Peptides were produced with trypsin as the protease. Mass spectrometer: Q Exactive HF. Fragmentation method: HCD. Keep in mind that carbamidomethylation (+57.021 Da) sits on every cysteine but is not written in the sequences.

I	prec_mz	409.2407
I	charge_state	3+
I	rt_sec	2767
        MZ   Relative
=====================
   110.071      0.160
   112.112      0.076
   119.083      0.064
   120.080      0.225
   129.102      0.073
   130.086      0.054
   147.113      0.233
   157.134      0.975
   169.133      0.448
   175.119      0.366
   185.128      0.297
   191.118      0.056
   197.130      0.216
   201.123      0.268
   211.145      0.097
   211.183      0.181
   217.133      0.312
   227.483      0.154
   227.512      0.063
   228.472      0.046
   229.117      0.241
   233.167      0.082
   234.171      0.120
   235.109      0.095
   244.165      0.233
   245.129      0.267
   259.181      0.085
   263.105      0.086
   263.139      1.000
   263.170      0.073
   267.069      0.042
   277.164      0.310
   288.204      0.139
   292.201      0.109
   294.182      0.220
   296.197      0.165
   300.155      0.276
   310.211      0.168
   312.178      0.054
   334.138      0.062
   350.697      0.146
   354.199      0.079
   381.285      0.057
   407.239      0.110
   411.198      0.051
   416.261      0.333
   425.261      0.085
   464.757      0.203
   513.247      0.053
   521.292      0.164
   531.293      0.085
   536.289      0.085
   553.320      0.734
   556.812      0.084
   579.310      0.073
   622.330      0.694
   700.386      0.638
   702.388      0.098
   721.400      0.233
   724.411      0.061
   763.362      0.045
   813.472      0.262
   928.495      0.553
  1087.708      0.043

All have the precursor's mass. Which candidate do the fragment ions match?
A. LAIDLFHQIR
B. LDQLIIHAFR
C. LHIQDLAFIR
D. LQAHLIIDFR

Answer: A, LAIDLFHQIR. The number of matched b and y ions is 14 for A, 3 for B, 3 for C and 2 for D.

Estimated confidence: 99%
Annotation: 110.071 imm(H); 120.080 imm(F); 157.134 a2; 175.119 y1; 185.128 b2; 201.123 internal ID-CO; 229.117 internal ID; 277.164 y4²⁺; 288.204 y2; 300.155 internal AID; 350.697 y5²⁺; 407.239 y6²⁺; 416.261 y3; 464.757 y7²⁺; 513.247 internal DLFH; 521.292 y8²⁺; 536.289 y4-NH3; 553.320 y4; 556.812 y9²⁺; 700.386 y5; 813.472 y6; 928.495 y7